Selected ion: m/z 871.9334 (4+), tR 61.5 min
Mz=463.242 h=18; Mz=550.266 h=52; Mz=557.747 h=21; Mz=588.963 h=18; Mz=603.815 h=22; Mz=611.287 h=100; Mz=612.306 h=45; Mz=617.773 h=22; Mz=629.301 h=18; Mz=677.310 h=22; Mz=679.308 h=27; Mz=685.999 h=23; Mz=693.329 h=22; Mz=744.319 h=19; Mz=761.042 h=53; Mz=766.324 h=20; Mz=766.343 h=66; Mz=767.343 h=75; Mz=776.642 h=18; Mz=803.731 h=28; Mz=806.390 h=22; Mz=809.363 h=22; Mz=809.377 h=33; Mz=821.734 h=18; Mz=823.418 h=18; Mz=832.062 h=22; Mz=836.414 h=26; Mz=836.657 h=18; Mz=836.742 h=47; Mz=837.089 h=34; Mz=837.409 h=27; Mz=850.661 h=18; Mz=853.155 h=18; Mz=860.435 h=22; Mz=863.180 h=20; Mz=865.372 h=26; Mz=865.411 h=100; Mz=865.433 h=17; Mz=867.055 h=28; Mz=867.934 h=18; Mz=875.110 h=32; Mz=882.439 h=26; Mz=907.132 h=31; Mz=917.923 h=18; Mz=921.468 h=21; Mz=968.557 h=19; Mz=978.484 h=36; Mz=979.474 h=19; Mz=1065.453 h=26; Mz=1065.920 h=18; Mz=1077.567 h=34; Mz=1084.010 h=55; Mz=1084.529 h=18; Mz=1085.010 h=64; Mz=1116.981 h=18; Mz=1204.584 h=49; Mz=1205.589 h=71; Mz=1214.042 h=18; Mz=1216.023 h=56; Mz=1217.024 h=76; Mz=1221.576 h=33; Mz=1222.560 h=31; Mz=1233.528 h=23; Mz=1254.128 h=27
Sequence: ILVLTHTDGDHIQGM[Oxidation]DAFADLQVIVSESGMQK (confidence 90%)
Monoisotopic mass: 3483.7014 Da | Intensity explained: 27% | Bonds covered: 7 of 31 | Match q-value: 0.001 | Neutral mass: 3483.704 Da | Residues the ladder does not order: I1-D20, L21-Q22, S28-K32
Fragment ions: y5 at 550.266 | y6 at 679.308 | y7 at 766.343 | b23 3+ at 836.414 | b23 3+ isotope at 836.742 | y8 at 865.411 | b25 3+ at 907.132 | y9 at 978.484 | y10 at 1077.567 | b20 2+ at 1084.010 | b22 2+ at 1204.584 | b23 2+ at 1254.128

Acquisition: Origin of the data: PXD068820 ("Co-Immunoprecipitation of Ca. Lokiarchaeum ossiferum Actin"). The sample derives from Candidatus Lokiarchaeum ossiferum. Recorded for this sample: material: formaldehyde-crosslinked cell lysate; treatment: anti-Lokiactin antibody pull-down; extract: immunoprecipitation, on-bead digest. Proteins were digested with trypsin. Instrument: timsTOF HT.